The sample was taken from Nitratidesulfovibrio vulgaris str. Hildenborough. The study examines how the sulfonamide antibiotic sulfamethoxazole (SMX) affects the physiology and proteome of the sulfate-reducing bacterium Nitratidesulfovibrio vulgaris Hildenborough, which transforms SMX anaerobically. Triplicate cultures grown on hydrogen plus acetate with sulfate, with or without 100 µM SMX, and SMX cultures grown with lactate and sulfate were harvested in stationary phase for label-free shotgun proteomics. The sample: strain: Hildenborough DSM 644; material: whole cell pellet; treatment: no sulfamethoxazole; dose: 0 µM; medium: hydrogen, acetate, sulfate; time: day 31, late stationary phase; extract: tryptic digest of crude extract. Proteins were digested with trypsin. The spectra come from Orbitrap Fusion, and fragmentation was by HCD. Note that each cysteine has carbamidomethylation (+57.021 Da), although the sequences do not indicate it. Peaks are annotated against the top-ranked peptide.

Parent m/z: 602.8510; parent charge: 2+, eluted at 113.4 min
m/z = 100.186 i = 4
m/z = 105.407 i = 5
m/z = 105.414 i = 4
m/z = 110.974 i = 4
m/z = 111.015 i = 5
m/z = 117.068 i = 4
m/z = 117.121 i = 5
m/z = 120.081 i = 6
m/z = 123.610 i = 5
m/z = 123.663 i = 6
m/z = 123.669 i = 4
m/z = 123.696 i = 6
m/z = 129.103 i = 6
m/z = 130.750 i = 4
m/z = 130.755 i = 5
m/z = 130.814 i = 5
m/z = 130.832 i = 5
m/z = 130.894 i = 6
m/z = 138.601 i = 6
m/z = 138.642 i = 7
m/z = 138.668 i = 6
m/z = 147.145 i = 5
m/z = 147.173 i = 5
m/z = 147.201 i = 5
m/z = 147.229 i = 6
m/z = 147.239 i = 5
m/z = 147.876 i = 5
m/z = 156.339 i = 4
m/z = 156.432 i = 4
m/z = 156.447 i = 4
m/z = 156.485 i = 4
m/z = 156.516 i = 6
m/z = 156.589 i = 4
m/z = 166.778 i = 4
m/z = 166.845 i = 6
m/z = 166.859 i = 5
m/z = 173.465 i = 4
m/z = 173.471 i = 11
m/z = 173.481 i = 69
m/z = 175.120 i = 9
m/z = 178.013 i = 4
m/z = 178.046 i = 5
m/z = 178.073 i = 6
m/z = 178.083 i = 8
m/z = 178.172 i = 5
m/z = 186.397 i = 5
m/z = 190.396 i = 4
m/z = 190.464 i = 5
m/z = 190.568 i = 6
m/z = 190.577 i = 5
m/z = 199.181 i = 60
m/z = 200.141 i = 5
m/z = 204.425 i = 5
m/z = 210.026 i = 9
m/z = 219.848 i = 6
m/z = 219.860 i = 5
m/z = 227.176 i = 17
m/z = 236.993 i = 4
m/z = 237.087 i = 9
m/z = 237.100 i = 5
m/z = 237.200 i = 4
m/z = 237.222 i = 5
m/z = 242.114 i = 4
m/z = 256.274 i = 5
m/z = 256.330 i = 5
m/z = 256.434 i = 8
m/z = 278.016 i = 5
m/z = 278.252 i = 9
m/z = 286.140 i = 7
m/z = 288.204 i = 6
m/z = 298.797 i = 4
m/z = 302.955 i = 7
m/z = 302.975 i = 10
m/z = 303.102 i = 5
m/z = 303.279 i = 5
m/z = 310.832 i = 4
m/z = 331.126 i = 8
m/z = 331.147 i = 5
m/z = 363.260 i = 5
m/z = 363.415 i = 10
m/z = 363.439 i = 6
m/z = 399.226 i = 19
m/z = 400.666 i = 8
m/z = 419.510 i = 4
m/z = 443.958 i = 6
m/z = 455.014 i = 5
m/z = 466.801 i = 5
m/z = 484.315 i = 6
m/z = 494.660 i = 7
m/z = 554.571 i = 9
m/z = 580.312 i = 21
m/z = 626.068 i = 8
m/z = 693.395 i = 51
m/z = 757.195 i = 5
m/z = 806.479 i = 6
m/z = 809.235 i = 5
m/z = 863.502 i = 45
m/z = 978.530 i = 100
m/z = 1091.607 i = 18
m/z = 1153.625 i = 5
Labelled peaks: {"y1": 175.120, "a2": 199.181, "b2": 227.176, "internal LDG": 286.140, "y2": 288.204, "b4": 399.226, "y4": 580.312, "y5": 693.395, "y6": 806.479, "y7": 863.502, "y8": 978.530, "y9": 1091.607}
Match: LLDGILYELR
Estimated confidence: confident
Mods: none
Molecular formula: C56H93N13O16
Matched intensity: 39%
Backbone bonds with an ion: 8 of 9
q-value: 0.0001